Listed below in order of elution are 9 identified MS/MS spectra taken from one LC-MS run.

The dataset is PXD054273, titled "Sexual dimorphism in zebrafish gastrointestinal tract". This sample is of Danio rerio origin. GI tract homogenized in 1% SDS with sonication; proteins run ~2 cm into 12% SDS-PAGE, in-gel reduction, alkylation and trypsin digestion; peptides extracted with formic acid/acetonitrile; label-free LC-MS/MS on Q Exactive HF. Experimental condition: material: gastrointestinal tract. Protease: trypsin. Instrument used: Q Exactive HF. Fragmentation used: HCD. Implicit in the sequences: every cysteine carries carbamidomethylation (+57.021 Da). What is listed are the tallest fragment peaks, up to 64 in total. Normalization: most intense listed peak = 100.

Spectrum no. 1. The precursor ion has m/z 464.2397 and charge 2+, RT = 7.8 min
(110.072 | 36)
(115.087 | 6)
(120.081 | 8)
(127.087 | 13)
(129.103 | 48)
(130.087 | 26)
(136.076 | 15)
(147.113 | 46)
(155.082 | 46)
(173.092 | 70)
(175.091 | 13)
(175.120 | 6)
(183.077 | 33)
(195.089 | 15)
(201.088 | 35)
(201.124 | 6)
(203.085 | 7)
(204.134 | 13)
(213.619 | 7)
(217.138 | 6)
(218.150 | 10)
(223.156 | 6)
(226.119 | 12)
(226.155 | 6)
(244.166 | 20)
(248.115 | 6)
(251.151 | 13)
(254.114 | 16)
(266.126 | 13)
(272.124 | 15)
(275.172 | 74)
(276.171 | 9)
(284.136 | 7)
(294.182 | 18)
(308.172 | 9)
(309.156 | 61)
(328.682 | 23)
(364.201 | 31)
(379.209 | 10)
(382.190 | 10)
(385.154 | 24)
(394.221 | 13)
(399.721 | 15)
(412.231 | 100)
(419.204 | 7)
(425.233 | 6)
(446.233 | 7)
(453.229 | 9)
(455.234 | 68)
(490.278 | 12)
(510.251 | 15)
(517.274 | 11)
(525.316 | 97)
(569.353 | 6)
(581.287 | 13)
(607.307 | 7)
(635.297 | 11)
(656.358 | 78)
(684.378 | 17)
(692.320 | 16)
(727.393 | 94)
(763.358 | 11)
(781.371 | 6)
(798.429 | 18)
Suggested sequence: EAAMLHGAK
Chance of being right: 99%
Alternatives: none
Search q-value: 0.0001
From protein: Amine oxidase (aoc2, A0A8M1N4I9)
Taxon: Danio rerio
Order not fixed by the main ion series: none
Peak labels: 147.113 y1, 218.150 y2, 275.172 y3, 412.231 y4, 525.316 y5, 656.358 y6, 328.682 y6++, 727.393 y7, 364.201 y7++, 798.429 y8, 399.721 y8++, 201.088 b2, 272.124 b3, 781.371 b8, 129.103 y1-H2O, 130.087 y1-NH3, 201.124 y2-NH3, 394.221 y4-H2O, 183.077 b2-H2O, 254.114 b3-H2O, 385.154 b4-H2O, 635.297 b6-H2O, 692.320 b7-H2O, 763.358 b8-H2O, 173.092 a2, 455.234 precursor-H2O++, 175.091 internal AM-CO, 195.089 internal HG, 203.085 internal AM, 223.156 internal LH-CO, 251.151 internal LH, 266.126 internal HGA, 308.172 internal LHG, 379.209 internal LHGA, 382.190 internal MLH, 453.229 internal AMLH, 110.072 Imm-H

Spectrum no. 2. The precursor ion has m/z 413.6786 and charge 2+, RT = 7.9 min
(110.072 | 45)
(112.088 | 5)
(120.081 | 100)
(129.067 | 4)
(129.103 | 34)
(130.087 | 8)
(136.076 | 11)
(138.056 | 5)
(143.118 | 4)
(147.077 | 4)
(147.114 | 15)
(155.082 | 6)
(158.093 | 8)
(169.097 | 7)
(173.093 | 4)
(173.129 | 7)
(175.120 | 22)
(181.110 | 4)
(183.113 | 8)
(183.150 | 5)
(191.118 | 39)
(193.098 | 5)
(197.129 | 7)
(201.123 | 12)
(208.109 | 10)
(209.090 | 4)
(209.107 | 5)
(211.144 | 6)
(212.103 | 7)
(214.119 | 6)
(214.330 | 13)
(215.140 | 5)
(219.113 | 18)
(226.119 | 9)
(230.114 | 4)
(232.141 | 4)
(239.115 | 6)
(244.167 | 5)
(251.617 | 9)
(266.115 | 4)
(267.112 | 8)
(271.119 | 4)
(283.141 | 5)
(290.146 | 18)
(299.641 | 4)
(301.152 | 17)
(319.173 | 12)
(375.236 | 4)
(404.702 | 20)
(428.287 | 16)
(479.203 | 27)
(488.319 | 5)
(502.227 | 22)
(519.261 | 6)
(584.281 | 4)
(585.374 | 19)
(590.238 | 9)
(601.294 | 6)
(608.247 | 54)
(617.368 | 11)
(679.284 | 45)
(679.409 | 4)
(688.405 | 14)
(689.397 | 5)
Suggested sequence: FAECSGR
Chance of being right: 99%
Alternatives: none
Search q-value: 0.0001
From protein: Nidogen 1a (nid1a, F1RAG3)
Taxon: Danio rerio
Order not fixed by the main ion series: none
Peak labels: 175.120 y1, 232.141 y2, 319.173 y3, 479.203 y4, 608.247 y5, 679.284 y6, 219.113 b2, 158.093 y1-NH3, 590.238 y5-H2O, 191.118 a2, 112.088 Imm-R-NH3, 120.081 Imm-F

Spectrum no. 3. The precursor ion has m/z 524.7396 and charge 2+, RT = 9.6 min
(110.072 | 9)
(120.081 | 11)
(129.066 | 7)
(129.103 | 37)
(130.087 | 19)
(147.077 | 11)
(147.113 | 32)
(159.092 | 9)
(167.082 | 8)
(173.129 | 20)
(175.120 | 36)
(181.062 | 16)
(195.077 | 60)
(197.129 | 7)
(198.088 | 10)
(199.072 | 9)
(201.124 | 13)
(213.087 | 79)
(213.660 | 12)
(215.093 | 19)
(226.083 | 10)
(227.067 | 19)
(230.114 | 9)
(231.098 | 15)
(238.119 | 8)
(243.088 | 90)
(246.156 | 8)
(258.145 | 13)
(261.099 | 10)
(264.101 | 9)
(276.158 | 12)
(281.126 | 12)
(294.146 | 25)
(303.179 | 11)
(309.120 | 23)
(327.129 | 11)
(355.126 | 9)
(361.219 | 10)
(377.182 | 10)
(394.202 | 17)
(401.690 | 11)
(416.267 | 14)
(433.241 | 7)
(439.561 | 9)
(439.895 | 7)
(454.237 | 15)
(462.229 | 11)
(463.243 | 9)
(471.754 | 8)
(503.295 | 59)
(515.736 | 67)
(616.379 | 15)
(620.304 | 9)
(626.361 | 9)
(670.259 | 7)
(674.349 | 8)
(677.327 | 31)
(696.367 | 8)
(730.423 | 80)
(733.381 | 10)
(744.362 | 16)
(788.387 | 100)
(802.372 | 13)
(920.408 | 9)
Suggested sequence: QDQGGTWEK
Chance of being right: 99%
Alternatives: none
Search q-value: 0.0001
From protein: Transthyretin (ttr, B8JLL8)
Taxon: Danio rerio
Order not fixed by the main ion series: D2-Q3, G5-T6
Peak labels: 147.113 y1, 276.158 y2, 462.229 y3, 620.304 y5, 677.327 y6, 920.408 y8, 129.103 y1-H2O, 130.087 y1-NH3, 258.145 y2-H2O, 226.083 b2-H2O, 227.067 b2-NH3, 355.126 b3-NH3, 515.736 precursor-H2O++, 159.092 Imm-W

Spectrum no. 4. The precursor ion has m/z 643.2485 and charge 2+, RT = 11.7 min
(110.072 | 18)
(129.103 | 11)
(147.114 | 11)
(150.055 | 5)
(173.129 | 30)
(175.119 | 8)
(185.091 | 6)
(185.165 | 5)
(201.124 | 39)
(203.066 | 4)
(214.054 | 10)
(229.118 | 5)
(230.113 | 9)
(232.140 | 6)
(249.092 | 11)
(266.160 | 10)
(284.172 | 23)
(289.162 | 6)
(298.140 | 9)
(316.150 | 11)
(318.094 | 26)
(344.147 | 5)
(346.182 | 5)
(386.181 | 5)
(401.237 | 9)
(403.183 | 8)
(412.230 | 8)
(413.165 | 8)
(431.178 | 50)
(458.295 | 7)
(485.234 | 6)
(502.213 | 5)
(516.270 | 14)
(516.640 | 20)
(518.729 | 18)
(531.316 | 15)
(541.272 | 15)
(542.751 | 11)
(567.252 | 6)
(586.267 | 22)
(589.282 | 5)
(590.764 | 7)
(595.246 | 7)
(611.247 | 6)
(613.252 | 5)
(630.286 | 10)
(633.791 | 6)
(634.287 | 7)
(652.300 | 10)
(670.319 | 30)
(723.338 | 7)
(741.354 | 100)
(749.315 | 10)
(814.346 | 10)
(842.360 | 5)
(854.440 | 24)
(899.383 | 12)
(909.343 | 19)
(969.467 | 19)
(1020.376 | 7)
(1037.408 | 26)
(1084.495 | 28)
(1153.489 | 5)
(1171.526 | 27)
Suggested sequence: TM(+15.99)QCCGWNGR
Chance of being right: 90%
Alternatives: none
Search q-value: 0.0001
From protein: Tetraspanin (cd82a, F1Q6P4)
Taxon: Danio rerio
Order not fixed by the main ion series: T1-M2, G6-W7
Peak labels: 175.119 y1, 232.140 y2, 346.182 y3, 589.282 y5, 749.315 y6, 909.343 y7, 1037.408 y8, 249.092 b2, 1020.376 y8-NH3, 185.091 b2-CH4SO, 611.247 precursor-CH4SO++

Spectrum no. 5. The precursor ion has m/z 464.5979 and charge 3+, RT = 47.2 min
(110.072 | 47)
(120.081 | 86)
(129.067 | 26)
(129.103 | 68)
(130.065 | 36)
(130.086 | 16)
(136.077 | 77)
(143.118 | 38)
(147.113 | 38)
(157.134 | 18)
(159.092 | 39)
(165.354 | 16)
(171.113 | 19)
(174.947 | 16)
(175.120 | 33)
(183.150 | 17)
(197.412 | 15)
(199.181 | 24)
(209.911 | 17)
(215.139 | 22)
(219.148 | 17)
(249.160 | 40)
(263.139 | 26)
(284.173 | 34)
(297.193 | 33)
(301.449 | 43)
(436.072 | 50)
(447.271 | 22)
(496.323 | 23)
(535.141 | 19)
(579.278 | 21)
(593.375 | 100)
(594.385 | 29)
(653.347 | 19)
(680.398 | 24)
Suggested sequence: QQAVSWVPLVHK
Chance of being right: 90%
Alternatives: none
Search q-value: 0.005
From protein: Secreted frizzled-related protein 1 (sfrp1b, A3KNP6)
Taxon: Danio rerio
Order not fixed by the main ion series: Q1-V7, L9-V10
Peak labels: 147.113 y1, 284.173 y2, 496.323 y4, 593.375 y5, 297.193 y5++, 129.103 y1-H2O, 130.086 y1-NH3, 447.271 internal PLVH, 110.072 Imm-H, 159.092 Imm-W

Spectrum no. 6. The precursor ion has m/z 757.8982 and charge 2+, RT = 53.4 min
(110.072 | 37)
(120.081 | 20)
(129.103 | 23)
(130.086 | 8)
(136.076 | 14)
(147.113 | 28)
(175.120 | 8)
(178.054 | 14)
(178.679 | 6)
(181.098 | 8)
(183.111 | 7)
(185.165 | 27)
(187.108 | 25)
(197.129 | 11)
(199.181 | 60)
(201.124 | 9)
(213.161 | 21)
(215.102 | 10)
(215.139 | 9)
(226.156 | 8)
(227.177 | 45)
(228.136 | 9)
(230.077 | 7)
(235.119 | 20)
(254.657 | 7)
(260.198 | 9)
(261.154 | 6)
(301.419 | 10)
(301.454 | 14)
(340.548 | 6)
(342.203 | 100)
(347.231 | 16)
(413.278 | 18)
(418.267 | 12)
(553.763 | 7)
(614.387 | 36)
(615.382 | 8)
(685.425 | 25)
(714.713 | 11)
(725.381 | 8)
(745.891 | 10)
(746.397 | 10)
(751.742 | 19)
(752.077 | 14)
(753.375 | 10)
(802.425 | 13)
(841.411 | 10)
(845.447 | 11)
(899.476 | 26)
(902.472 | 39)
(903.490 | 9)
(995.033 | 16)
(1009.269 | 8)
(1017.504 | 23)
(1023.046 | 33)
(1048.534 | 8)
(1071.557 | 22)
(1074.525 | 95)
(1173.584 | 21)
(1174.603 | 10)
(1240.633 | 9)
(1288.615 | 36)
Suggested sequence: LLDVGDGCAPVASLK
Chance of being right: 99%
Alternatives: none
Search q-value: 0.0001
From protein: Si:dkey-256h2.1 (si:dkey-256h2.1, F1Q727)
Taxon: Danio rerio
Order not fixed by the main ion series: P10-V11
Peak labels: 147.113 y1, 260.198 y2, 347.231 y3, 418.267 y4, 614.387 y6, 685.425 y7, 845.447 y8, 902.472 y9, 1017.504 y10, 1074.525 y11, 1173.584 y12, 1288.615 y13, 227.177 b2, 342.203 b3, 129.103 y1-H2O, 130.086 y1-NH3, 199.181 a2, 183.111 internal SL-H2O, 187.108 internal DV-CO, 197.129 internal PV, 201.124 internal SL, 215.102 internal DV, 230.077 internal GDG

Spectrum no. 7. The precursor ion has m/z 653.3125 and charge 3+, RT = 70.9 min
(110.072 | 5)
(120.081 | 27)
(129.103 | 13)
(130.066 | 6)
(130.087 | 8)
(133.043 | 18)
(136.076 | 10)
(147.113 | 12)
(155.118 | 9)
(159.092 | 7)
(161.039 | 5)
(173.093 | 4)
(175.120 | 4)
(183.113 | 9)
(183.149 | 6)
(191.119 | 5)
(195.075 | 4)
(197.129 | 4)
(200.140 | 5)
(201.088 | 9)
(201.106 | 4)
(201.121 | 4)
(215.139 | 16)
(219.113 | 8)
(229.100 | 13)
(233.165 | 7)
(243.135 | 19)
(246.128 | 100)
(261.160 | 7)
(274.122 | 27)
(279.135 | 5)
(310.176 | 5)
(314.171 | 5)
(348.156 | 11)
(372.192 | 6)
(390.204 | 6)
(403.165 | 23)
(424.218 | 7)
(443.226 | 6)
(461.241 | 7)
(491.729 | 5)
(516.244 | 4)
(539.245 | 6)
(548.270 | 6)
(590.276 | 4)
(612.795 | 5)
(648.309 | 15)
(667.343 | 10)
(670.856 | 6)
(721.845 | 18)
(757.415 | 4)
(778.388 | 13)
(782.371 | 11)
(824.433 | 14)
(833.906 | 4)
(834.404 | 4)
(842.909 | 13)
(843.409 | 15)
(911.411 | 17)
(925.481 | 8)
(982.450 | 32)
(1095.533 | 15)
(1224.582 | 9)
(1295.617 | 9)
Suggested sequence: CLELFAELAEDKDNYK
Chance of being right: 99%
Alternatives: none
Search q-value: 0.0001
From protein: Heat shock protein HSP 90-beta (hsp90ab1, O57521)
Taxon: Danio rerio
Order not fixed by the main ion series: C1-L2
Peak labels: 147.113 y1, 310.176 y2, 424.218 y3, 539.245 y4, 667.343 y5, 782.371 y6, 911.411 y7, 982.450 y8, 491.729 y8++, 1095.533 y9, 548.270 y9++, 1224.582 y10, 612.795 y10++, 1295.617 y11, 648.309 y11++, 721.845 y12++, 778.388 y13++, 842.909 y14++, 274.122 b2, 403.165 b3, 516.244 b4, 129.103 y1-H2O, 130.087 y1-NH3, 833.906 y14-H2O++, 133.043 a1, 246.128 a2, 173.093 internal AE-CO, 191.119 internal FA-CO, 201.088 internal AE, 215.139 internal LE-CO, 219.113 internal FA, 233.165 internal LF-CO, 243.135 internal LE, 261.160 internal LF, 314.171 internal AEL, 348.156 internal FAE, 372.192 internal ELF-H2O, 390.204 internal ELF, 461.241 internal ELFA, 120.081 Imm-F, 136.076 Imm-Y, 834.404 y14-H2O++ isotope, 843.409 y14++ isotope

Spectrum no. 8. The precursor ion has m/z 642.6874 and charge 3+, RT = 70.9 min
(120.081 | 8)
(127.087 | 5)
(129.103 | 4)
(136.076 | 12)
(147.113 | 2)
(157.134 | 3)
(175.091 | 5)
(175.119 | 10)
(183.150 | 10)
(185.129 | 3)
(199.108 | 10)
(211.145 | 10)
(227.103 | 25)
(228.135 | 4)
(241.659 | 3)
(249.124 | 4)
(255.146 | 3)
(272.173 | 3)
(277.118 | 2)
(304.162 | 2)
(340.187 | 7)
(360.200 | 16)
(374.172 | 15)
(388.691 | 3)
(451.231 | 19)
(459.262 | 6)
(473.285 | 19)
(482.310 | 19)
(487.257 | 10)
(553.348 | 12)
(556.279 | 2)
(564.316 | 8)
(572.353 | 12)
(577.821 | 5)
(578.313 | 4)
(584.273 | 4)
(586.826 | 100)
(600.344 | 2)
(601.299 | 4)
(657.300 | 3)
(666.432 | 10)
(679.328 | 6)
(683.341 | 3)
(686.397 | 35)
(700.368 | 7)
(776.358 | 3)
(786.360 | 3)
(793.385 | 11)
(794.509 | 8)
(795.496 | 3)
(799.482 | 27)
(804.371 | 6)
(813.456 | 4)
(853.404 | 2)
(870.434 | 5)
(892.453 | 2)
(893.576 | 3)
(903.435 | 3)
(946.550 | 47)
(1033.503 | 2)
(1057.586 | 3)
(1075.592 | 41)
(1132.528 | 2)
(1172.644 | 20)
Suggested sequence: LASDANLNAYVQLAPLPR
Chance of being right: 90%
Alternatives: none
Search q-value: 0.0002
From protein: pancreatic elastase (cela1.5, Q6DHC9)
Taxon: Danio rerio
Order not fixed by the main ion series: L1-A2, S3-A9, V11-Q12, P15-L16
Peak labels: 175.119 y1, 272.173 y2, 482.310 y4, 241.659 y4++, 553.348 y5, 666.432 y6, 185.129 b2, 870.434 b9, 1033.503 b10, 255.146 y2-NH3, 853.404 b9-NH3, 157.134 a2, 136.076 Imm-Y
Likely interfering peptide: IPEFLNVIGQR, 2+, precursor 643.37. Ions: 211.145 b2, 340.187 b3, 360.200 y3, 473.285 y4, 487.257 b4, 572.353 y5, 600.344 b5, 686.397 y6, 799.482 y7, 813.456 b7, 946.550 y8, 1075.592 y9, 1172.644 y10

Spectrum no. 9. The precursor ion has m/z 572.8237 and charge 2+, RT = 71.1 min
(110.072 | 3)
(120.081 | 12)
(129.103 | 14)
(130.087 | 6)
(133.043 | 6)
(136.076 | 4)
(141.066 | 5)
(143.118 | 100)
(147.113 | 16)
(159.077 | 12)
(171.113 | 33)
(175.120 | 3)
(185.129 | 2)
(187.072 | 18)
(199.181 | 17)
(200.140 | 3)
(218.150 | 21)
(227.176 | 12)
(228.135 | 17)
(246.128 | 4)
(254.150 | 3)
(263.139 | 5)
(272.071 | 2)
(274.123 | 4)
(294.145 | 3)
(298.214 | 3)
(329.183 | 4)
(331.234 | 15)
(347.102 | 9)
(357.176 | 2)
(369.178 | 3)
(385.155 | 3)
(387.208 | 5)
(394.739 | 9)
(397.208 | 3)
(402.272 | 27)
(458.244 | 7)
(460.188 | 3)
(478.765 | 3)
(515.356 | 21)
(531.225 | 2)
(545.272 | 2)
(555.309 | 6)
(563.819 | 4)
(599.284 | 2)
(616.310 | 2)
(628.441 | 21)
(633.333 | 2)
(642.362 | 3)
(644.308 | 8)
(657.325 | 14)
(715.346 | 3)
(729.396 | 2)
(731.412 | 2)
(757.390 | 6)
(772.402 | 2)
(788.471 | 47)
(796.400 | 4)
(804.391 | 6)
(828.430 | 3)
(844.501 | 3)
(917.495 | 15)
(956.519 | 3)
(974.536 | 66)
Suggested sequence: GLGECLLALAK
Chance of being right: 99%
Alternatives: none
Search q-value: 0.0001
From protein: Superkiller complex protein 3 (skic3, E7F2R1)
Taxon: Danio rerio
Order not fixed by the main ion series: G1-L2
Peak labels: 147.113 y1, 218.150 y2, 331.234 y3, 402.272 y4, 515.356 y5, 628.441 y6, 788.471 y7, 394.739 y7++, 974.536 y9, 171.113 b2, 228.135 b3, 357.176 b4, 129.103 y1-H2O, 130.087 y1-NH3, 956.519 y9-H2O, 478.765 y9-H2O++, 796.400 b8-H2O, 143.118 a2, 200.140 a3, 329.183 a4, 563.819 precursor-H2O++, 159.077 internal GE-CO, 185.129 internal LA, 187.072 internal GE, 199.181 internal LL-CO, 227.176 internal LL, 246.128 internal CL-CO, 274.123 internal CL, 298.214 internal LLA, 347.102 internal GEC, 387.208 internal CLL, 458.244 internal CLLA, 460.188 internal LGEC, 133.043 Imm-C(cam)